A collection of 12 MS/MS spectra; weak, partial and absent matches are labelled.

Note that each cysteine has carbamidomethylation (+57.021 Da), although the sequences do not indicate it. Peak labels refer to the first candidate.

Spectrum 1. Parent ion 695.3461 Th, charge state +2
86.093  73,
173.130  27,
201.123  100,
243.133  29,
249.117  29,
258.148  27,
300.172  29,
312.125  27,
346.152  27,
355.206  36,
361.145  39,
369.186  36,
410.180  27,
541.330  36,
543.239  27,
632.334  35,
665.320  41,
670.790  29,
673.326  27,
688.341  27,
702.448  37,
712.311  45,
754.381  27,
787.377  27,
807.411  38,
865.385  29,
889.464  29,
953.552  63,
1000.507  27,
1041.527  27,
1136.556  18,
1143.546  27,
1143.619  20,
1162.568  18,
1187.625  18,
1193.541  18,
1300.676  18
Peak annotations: nothing assigned
Candidates, best first: no confident match

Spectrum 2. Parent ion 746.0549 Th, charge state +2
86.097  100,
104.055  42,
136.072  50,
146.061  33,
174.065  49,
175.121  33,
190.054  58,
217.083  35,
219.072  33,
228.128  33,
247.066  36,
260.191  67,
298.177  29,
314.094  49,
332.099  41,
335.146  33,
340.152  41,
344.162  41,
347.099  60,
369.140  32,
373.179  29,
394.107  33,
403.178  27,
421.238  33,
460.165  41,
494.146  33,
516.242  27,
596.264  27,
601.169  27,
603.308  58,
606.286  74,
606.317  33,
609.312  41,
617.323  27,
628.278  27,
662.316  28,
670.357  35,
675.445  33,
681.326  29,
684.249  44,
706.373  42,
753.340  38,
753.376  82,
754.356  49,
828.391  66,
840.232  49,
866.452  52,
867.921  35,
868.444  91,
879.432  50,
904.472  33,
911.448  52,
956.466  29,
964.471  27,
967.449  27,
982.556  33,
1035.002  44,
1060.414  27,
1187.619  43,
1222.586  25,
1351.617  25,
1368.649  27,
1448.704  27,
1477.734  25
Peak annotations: nothing assigned
Candidates, best first: unassigned

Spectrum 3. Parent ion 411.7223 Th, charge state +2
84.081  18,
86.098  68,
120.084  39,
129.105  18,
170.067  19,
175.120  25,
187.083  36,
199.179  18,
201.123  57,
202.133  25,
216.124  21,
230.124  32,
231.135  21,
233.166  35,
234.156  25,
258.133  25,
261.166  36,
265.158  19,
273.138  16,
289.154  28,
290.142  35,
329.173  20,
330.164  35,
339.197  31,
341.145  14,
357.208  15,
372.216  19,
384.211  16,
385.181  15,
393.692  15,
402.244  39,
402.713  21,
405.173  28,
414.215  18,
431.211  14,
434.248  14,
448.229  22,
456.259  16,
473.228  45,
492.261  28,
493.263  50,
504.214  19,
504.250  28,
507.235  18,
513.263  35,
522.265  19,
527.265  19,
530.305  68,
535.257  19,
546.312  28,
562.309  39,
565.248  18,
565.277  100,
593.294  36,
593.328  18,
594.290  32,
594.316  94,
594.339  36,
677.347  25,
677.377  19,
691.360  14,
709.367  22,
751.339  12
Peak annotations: {"175.120": "y1", "402.244": "y3", "709.367": "y6", "201.123": "b2", "535.257": "b5", "691.360": "y6-H2O", "86.098": "immonium L/I"}
Candidates, best first: {"ISGYNIR": "moderate"}

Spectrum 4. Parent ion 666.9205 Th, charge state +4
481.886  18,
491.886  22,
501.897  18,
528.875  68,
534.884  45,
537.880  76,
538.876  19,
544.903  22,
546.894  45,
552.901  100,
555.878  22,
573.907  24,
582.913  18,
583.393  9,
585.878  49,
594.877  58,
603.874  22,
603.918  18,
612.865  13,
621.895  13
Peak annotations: nothing assigned
Candidates, best first: no peptide assigned

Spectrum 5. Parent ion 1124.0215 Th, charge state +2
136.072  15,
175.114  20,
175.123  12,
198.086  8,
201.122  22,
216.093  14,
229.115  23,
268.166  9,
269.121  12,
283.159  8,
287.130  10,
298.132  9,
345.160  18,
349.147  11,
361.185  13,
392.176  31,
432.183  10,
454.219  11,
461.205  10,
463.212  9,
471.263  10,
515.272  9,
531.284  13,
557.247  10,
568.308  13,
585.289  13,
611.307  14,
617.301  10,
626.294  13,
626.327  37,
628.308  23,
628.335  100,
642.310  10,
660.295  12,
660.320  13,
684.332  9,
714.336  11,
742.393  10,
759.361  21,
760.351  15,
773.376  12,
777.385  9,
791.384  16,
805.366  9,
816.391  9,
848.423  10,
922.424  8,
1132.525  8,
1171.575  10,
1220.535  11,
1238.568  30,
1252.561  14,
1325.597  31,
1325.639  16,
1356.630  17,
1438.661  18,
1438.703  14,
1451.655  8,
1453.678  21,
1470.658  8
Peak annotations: {"1325.639": "y12", "229.115": "b2", "392.176": "b3", "922.424": "b8", "201.122": "a2"}
Candidates, best first: {"DIYLSSDQTGSSFGKNSERR": "weak"}

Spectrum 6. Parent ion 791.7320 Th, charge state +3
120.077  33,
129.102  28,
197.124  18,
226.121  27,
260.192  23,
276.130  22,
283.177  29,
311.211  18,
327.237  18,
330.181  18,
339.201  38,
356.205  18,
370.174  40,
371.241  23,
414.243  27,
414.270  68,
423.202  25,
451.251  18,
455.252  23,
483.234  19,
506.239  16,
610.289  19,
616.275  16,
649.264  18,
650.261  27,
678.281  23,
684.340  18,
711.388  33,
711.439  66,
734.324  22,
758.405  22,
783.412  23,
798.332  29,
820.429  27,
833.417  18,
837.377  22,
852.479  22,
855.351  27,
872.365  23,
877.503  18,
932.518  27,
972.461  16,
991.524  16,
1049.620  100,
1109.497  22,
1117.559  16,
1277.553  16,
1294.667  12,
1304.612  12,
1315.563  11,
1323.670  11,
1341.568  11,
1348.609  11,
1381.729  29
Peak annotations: nothing assigned
Candidates, best first: unassigned

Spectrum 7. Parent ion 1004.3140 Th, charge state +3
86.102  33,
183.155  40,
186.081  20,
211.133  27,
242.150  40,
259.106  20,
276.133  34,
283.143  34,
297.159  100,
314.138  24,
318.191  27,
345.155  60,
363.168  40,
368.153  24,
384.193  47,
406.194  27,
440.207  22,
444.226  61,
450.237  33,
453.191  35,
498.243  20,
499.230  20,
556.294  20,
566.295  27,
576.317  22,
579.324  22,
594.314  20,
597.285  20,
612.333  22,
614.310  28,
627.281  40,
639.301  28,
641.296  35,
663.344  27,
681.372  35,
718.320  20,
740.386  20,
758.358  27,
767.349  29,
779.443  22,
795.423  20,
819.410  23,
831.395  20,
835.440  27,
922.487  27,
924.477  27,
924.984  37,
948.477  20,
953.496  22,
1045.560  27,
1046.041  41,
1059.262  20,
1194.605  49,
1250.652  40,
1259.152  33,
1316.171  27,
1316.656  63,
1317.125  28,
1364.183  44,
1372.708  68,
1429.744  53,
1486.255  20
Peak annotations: nothing assigned
Candidates, best first: unassigned

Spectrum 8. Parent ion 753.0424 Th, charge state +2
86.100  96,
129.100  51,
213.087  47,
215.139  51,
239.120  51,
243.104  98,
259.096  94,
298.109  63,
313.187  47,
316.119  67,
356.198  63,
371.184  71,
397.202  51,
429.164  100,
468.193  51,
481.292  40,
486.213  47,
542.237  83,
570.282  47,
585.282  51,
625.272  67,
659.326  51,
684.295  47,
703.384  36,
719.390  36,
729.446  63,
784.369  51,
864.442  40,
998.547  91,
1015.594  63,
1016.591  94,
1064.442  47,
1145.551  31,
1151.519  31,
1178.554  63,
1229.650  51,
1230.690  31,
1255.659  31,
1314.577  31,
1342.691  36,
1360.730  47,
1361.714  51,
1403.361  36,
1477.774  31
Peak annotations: nothing assigned
Candidates, best first: no confident match

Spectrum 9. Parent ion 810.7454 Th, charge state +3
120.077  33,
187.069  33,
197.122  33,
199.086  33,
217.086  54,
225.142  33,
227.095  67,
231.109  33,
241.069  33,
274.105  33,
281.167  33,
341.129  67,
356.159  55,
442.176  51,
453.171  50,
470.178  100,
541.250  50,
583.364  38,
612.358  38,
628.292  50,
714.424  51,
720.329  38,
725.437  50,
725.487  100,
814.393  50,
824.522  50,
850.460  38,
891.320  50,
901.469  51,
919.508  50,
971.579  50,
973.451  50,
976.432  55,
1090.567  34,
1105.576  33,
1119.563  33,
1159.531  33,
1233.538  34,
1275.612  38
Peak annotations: nothing assigned
Candidates, best first: no confident match

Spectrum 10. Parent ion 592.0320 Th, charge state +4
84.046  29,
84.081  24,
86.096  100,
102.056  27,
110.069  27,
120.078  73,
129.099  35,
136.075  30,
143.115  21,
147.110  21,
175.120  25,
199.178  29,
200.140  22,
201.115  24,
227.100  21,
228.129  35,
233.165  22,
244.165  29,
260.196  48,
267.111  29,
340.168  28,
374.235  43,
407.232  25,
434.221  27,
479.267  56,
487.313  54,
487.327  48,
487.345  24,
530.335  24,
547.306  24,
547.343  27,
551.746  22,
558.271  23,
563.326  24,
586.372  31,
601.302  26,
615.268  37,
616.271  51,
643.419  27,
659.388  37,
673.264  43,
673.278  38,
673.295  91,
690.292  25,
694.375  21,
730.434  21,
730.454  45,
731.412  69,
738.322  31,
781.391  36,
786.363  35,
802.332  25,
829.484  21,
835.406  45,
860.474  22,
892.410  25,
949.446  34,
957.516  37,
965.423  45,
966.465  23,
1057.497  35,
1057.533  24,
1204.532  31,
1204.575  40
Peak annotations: nothing assigned
Candidates, best first: unassigned

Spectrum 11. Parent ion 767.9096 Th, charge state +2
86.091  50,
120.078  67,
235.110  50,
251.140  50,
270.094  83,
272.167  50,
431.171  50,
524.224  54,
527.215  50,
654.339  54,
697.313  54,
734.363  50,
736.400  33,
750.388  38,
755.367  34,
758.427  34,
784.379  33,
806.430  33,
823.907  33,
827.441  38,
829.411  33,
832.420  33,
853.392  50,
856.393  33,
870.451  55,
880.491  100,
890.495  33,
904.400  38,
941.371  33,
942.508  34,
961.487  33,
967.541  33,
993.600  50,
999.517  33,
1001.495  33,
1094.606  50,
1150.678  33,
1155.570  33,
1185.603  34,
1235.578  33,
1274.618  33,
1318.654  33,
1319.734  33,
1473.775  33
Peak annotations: nothing assigned
Candidates, best first: none found

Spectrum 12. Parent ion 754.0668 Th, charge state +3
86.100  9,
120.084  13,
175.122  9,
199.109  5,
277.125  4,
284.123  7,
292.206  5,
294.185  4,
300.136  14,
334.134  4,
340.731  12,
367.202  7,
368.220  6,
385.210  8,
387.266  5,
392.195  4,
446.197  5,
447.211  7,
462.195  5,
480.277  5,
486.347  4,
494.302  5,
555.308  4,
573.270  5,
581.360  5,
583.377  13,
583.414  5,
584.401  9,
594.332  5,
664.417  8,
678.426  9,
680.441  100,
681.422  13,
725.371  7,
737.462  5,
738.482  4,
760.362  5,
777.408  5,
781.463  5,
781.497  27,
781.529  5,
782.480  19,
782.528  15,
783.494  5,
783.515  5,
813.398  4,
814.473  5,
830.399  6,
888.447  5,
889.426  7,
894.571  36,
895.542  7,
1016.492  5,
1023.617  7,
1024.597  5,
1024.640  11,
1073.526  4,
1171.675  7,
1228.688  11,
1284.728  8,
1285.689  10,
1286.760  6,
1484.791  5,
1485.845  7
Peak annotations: nothing assigned
Candidates, best first: no peptide assigned

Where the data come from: Source organism: Homo sapiens. Enzymatic digestion was performed using trypsin. Acquisition was done on TripleTOF 5600.